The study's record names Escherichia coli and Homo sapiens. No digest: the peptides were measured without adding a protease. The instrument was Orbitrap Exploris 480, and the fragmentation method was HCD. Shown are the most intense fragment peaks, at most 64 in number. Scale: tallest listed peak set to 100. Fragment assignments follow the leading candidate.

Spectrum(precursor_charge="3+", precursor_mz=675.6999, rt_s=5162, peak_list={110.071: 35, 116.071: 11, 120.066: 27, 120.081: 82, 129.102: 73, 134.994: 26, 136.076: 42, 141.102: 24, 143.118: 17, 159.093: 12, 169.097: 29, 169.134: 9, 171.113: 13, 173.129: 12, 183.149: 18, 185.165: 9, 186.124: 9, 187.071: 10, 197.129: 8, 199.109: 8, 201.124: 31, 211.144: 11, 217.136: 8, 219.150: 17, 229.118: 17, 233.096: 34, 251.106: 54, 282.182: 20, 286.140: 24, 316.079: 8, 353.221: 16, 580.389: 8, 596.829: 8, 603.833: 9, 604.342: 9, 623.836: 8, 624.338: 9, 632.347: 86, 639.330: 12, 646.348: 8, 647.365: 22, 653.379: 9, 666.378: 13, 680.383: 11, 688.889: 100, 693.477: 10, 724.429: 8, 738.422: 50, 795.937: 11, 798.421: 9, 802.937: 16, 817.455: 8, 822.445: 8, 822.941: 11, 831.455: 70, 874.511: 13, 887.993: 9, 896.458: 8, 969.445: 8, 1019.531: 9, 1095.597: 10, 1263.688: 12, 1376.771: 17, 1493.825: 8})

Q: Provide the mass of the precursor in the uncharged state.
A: 2024.078 Da [(m/z − 1.00728) × 3].

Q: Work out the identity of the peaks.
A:
- 120.07: y1 +T
- 251.11: y2 +M
- 169.10: b2 +AP
- 282.18: b3 +L
- 353.22: b4 +A
- 580.39: b6 +KV
- 603.83: b11^2+
- 1263.69: b12 +G
- 632.35: b12^2+
- 1376.77: b13 +I
- 688.89: b13^2+
- 738.42: b14^2+ +V
- 802.94: b15^2+ +E
- 831.46: b16^2+ +G
- 887.99: b17^2+ +L
- 233.10: y2-18
- 623.84: b12-17^2+
- 680.38: b13-17^2+
- 822.45: b16-18^2+
- 822.94: b16-17^2+
- 141.10: a2
- 143.12: internal GI-28
- 171.11: internal GI
- 183.15: internal PL-28
- 187.07: internal EG
- 201.12: internal VE-28
- 211.14: internal PL
- 229.12: internal VE
- 286.14: internal VEG
- 110.07: immonium H
- 120.08: immonium F
- 624.34: b12-17^2+ isotope

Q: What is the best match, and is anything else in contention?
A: APLAKVIHDNFGIVEGLMT
Reliability: very strong

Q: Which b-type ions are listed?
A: b2, b3, b4, b6, b11, b12, b13, b14, b15, b16 and b17.

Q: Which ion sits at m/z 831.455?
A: That's b16^2+ at m/z 831.455, in other words the first 16 residues (APLAKVIHDNFGIVEG), charge 2+.